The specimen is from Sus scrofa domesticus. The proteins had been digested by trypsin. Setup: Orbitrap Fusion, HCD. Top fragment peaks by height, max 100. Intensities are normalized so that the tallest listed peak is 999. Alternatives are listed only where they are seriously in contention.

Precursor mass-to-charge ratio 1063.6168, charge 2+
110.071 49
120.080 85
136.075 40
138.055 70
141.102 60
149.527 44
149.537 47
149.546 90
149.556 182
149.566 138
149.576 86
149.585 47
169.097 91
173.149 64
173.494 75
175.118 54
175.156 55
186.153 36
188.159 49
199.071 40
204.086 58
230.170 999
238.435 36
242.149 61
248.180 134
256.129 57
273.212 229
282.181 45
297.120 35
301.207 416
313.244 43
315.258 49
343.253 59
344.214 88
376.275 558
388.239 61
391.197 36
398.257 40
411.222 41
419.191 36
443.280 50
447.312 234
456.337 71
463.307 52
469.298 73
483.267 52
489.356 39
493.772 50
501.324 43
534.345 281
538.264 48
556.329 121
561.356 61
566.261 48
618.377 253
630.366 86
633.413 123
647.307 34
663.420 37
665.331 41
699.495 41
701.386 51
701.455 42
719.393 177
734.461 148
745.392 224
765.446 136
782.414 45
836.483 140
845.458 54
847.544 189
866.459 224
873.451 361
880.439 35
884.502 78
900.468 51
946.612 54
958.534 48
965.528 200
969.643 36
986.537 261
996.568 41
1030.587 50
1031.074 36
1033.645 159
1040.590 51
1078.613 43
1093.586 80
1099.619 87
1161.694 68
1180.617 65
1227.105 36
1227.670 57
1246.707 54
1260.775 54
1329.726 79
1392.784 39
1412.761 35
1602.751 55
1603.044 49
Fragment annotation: 376.275 y_1 +K(+229.16), 447.312 y_2 +A, 534.345 y_3 +S, 633.413 y_4 +V, 734.461 y_5 +T, 847.544 y_6 +L, 946.612 y_7 +V, 1033.645 y_8 +S, 1161.694 y_9 +Q, 1260.775 y_10 +V, 301.207 b_1 +(+229.16)-A, 398.257 b_2 +P, 469.298 b_3 +A, 556.329 b_4 +S, 719.393 b_5 +Y, 866.459 b_6 +F, 965.528 b_7 +V, 1093.586 b_8 +Q, 1180.617 b_9 +S, 701.386 b_5-H2O, 273.212 a_1, 256.129 internal PAS, 419.191 internal PASY, 538.264 internal YFVQ, 566.261 internal PASYF, 665.331 internal PASYFV, 120.080 F immonium, 136.075 Y immonium, 230.170 intact tag
Ranking:
* (+229.16)-APASYFVQSVLTVSAK(+229.16) (0.99)
PTMs: a TMT 6/10/11-plex tag on the N-terminus and a TMT 6/10/11-plex tag on K16
Molecular formula: C93[13C]8H162N20[15N]2O27
Theoretical neutral mass: 2125.2189 Da
Intensity explained: 49%
Order not shown by the fragments: none